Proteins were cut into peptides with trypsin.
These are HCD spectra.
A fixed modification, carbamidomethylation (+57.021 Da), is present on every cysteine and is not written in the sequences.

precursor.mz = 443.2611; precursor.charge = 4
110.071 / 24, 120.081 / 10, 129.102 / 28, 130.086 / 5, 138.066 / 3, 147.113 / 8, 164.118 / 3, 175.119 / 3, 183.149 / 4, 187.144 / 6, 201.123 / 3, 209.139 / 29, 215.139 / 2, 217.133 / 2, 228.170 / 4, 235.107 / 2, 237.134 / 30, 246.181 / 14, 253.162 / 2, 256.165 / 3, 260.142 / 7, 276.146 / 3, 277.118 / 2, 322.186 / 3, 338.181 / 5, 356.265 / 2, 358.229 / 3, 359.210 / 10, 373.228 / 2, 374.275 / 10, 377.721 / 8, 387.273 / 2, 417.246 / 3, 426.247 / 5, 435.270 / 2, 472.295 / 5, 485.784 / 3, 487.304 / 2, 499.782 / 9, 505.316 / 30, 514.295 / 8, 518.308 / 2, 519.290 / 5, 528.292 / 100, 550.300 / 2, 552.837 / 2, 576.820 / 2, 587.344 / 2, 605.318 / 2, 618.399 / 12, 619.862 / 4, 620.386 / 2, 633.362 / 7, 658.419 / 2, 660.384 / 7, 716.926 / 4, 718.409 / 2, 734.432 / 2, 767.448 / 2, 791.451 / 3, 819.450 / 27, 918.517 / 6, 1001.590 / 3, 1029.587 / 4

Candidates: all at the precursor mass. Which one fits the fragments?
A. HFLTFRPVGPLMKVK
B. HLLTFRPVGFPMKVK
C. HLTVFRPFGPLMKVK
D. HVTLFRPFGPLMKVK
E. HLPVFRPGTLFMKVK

D. The counts of b and y ions that match are 11 for A, 6 for B, 14 for C, 18 for D and 6 for E.

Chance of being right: 99%
Identified fragments: b9^2+ (528.292) | b2 (237.134) | y4 (505.316) | a2 (209.139) | y1-18 (129.102) | imm H (110.071) | y2 (246.181) | y5 (618.399) | y3 (374.275) | imm F (120.081) | int MKV (359.210) | b8^2+ (499.782) | b6^2+ (377.721) | y1 (147.113) | int MK (260.142) | y11^2+ (660.384) | b11^2+ (633.362) | int TL-28 (187.144) | int LMKV (472.295) | y1-17 (130.086) | b7^2+ (426.247) | b9-18^2+ (519.290) | b3 (338.181) | y2-18 (228.170) | y12^2+ (716.926) | y6^2+ (358.229) | int VT (201.123) | b7-18^2+ (417.246) | b10^2+ (576.820) | y13^2+ (767.448) | b4-18^2+ (217.133) | y4-18 (487.304) | int TL (215.139) | y4^2+ (253.162) | int TLFR (518.308) | int LMK (373.228) | y3-18 (356.265)